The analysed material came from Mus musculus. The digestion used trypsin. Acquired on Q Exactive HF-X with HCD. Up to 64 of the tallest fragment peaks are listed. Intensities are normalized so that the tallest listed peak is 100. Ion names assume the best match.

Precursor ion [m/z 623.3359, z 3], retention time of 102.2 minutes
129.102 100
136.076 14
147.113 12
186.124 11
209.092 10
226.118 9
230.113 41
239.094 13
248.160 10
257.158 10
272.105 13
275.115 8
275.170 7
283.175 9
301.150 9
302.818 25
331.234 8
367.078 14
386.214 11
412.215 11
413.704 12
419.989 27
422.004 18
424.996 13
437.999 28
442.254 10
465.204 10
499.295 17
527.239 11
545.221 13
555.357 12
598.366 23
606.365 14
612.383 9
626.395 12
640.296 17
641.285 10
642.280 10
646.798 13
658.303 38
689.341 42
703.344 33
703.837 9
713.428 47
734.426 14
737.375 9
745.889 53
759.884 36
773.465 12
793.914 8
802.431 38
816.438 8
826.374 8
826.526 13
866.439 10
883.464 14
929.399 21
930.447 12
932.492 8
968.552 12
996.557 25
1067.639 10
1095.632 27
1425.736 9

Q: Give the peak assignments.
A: 713.428 -> y_7+ | 230.113 -> b_2+ | 658.303 -> b_6+ | 1095.632 -> y_11-H2O+ | 929.399 -> b_9+ | 640.296 -> b_6-H2O+ | 272.105 -> internal-PAC | 545.221 -> b_5+ | 826.526 -> y_8+ | 555.357 -> y_5+ | 626.395 -> y_6+ | 386.214 -> internal-SAAR | 641.285 -> b_6-NH3+ | 301.150 -> b_3+

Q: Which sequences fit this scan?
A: TQADELPACLLSAARLVP
Confidence: very strong

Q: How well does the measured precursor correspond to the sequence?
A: From the calculated m/z, 623.3364, an error of -0.8 ppm follows.